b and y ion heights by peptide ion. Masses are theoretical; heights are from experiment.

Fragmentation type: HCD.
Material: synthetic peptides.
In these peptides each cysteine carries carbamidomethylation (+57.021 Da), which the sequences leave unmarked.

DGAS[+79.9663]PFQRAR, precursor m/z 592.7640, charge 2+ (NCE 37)
173.056 120 b(2)
175.119 270 y(1)
244.093 40 b(3)
246.156 110 y(2)
339.196 20 y(5)++
387.722 999 y(6)++
402.257 30 y(3)
530.316 40 y(4)
677.384 40 y(5)
774.437 80 y(6)

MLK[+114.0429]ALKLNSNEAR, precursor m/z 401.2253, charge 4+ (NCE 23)
175.119 220 y(1)
244.138 290 b(3)++
245.132 400 b(2)
246.156 789 y(2)
279.657 50 b(4)++
288.640 30 y(5)++
336.199 20 b(5)++
342.876 30 b(8)+++
375.199 899 y(3)
409.901 60 b(10)+++
453.256 909 y(11)+++
456.789 50 b(7)++
466.251 270 y(8)++
487.270 120 b(3)
489.242 310 y(4)
490.951 999 y(12)+++
513.810 140 b(8)++
522.793 220 y(9)++
557.326 230 b(9)++
558.307 649 b(4)
576.274 120 y(5)
671.391 100 b(5)
679.381 40 y(11)++
690.317 80 y(6)
799.486 20 b(6)
803.401 50 y(7)
912.570 20 b(7)

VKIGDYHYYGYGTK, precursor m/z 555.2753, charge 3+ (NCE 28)
147.113 30 y(1)
228.171 120 b(2)
248.160 10 y(2)
305.182 20 y(3)
341.255 40 b(3)
407.216 30 b(7)++
488.748 10 b(8)++
494.730 50 y(8)++
513.303 50 b(5)
525.267 40 y(5)
576.261 210 y(9)++
633.775 30 y(10)++
662.286 300 y(11)++
688.330 90 y(6)
718.828 999 y(12)++
782.875 130 y(13)++
813.425 10 b(7)
851.393 110 y(7)
988.452 30 y(8)

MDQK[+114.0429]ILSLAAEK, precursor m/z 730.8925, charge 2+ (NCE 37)
147.113 450 y(1)
247.075 140 b(2)
276.155 240 y(2)
347.193 509 y(3)
375.133 190 b(3)
418.230 509 y(4)
531.314 230 y(5)
617.271 170 b(4)
618.346 729 y(6)
730.355 60 b(5)
731.430 999 y(7)
844.514 689 y(8)
1086.652 160 y(9)

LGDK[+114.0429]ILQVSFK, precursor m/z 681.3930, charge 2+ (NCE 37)
147.113 400 y(1)
171.113 90 b(2)
286.140 70 b(3)
294.181 360 y(2)
377.727 10 b(6)++
381.213 739 y(3)
480.282 480 y(4)
528.278 320 b(4)
538.827 50 y(8)++
596.340 100 y(9)++
608.340 340 y(5)
624.851 40 y(10)++
641.362 230 b(5)
721.424 999 y(6)
754.446 100 b(6)
834.508 589 y(7)
882.504 50 b(7)
981.573 10 b(8)
1076.646 60 y(8)
1191.673 50 y(9)
1248.695 70 y(10)

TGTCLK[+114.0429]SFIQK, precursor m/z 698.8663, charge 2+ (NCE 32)
147.113 569 y(1)
159.076 400 b(2)
260.124 140 b(3)
275.171 460 y(2)
388.255 260 y(3)
420.155 140 b(4)
505.242 130 b(8)++
533.239 120 b(5)
535.324 270 y(4)
569.308 310 y(8)++
619.832 140 y(9)++
622.356 939 y(5)
648.342 80 y(10)++
775.377 220 b(6)
864.494 999 y(6)
977.578 549 y(7)
1009.477 110 b(8)
1122.561 100 b(9)
1137.609 390 y(8)
1238.656 140 y(9)

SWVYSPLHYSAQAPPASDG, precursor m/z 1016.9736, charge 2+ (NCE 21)
274.119 20 b(2)
373.187 50 b(3)
446.188 50 y(5)
536.250 30 b(4)
543.241 999 y(6)
614.278 160 y(7)
623.282 30 b(5)
742.337 30 y(8)
745.857 20 b(13)++
794.383 50 b(14)++
830.884 30 y(16)++
833.419 20 b(7)
842.910 20 b(15)++
878.428 130 b(16)++
880.418 20 y(17)++
900.406 20 y(10)
921.944 90 b(17)++
979.458 50 b(18)++
1220.573 30 b(10)
1291.611 50 b(11)
1410.665 30 y(14)
1419.669 110 b(12)
1490.706 619 b(13)
1497.697 40 y(15)
1660.760 20 y(16)

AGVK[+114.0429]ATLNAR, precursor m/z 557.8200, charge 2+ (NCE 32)
129.066 10 b(2)
175.119 50 y(1)
228.134 40 b(3)
246.156 50 y(2)
360.199 100 y(3)
435.246 40 b(8)++
444.257 360 y(7)++
470.272 120 b(4)
473.283 130 y(4)
493.791 160 y(8)++
522.301 50 y(9)++
541.309 50 b(5)
574.331 470 y(5)
642.357 20 b(6)
645.368 999 y(6)
869.484 10 b(8)
887.506 290 y(7)
986.574 20 y(8)

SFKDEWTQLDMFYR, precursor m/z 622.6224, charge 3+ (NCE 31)
175.119 110 y(1)
235.108 70 b(2)
338.182 130 y(2)
363.203 10 b(3)
397.179 40 b(6)++
447.703 40 b(7)++
478.230 110 b(4)
485.251 280 y(3)
511.733 10 b(8)++
607.272 150 b(5)
616.291 579 y(4)
731.318 999 y(5)
793.352 200 b(6)
816.380 40 y(12)++
844.402 649 y(6)
894.399 70 b(7)
972.461 220 y(7)
1022.458 110 b(8)
1073.508 50 y(8)
1250.569 10 b(10)

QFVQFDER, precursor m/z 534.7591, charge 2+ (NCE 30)
175.119 170 y(1)
276.134 160 b(2)
304.162 999 y(2)
347.661 50 y(5)++
375.203 130 b(3)
397.196 30 y(6)++
419.188 200 y(3)
566.257 589 y(4)
694.315 809 y(5)
793.384 749 y(6)
940.452 100 y(7)

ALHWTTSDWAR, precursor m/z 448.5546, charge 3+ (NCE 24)
175.119 120 y(1)
185.128 50 b(2)
216.621 70 y(3)++
246.156 410 y(2)
274.135 70 y(4)++
305.161 20 b(5)++
317.651 80 y(5)++
322.187 210 b(3)
355.685 40 b(6)++
368.175 30 y(6)++
399.201 10 b(7)++
432.235 999 y(3)
456.714 30 b(8)++
508.267 100 b(4)
547.262 819 y(4)
549.754 20 b(9)++
580.268 50 y(9)++
609.314 210 b(5)
634.294 909 y(5)
636.810 20 y(10)++
710.362 90 b(6)
735.342 110 y(6)
797.394 20 b(7)
836.390 20 y(7)
912.421 100 b(8)

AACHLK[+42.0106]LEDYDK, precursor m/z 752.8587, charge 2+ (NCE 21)
147.113 240 y(1)
262.140 170 y(2)
303.112 100 b(3)
425.203 430 y(3)
440.171 140 b(4)
540.230 310 y(4)
540.761 50 b(9)++
553.255 360 b(5)
601.806 440 y(9)++
669.273 170 y(5)
679.806 40 b(11)++
681.822 999 y(10)++
717.340 200 y(11)++
723.361 360 b(6)
782.357 290 y(6)
836.445 250 b(7)
952.462 450 y(7)
965.487 240 b(8)
1065.546 350 y(8)
1080.514 420 b(9)
1202.605 270 y(9)
1243.578 170 b(10)
1358.604 340 b(11)
1362.636 40 y(10)